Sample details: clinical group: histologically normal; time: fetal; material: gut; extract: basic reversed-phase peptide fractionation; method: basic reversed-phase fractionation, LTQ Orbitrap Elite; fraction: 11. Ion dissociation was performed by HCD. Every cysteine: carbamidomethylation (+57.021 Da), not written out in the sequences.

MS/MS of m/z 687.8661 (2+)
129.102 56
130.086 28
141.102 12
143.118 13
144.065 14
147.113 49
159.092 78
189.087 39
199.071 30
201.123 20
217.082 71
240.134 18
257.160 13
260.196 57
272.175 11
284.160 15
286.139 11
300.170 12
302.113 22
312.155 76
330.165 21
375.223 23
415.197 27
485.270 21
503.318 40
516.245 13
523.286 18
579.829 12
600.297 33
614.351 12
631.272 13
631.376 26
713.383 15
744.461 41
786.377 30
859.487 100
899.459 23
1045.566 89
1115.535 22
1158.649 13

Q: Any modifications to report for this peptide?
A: Nope.

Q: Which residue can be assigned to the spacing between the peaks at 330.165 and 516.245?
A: The interval measures 186.080 and matches tryptophan (W), residue mass 186.079.

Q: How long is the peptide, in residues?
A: 11 residues long.

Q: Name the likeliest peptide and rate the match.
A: DTLWDIQKDLK
P(correct): 99%

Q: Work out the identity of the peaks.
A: 129.102 -> y1-H2O; 130.086 -> y1-NH3; 147.113 -> y1; 159.092 -> W immonium; 189.087 -> a2; 199.071 -> b2-H2O; 217.082 -> b2; 257.160 -> int. QK; 260.196 -> y2; 272.175 -> int. LW-CO; 300.170 -> int. LW; 302.113 -> int. WD; 312.155 -> b3-H2O; 330.165 -> b3; 375.223 -> y3; 415.197 -> int. LWD; 485.270 -> int. DIQK; 503.318 -> y4; 516.245 -> b4; 523.286 -> y8²⁺; 579.829 -> y9²⁺; 614.351 -> y5-NH3; 631.272 -> b5; 631.376 -> y5; 744.461 -> y6; 859.487 -> y7; 1045.566 -> y8; 1115.535 -> b9; 1158.649 -> y9

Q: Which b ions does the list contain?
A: b2, b3, b4, b5 and b9.

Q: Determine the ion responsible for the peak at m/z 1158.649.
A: Identity of m/z 1158.649: y9 - the last 9 residues (LWDIQKDLK), charge 1+.

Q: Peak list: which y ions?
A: y1, y2, y3, y4, y5, y6, y7, y8 and y9.

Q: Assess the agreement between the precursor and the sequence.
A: Calculated m/z 687.8668 implies an error of -1.0 ppm.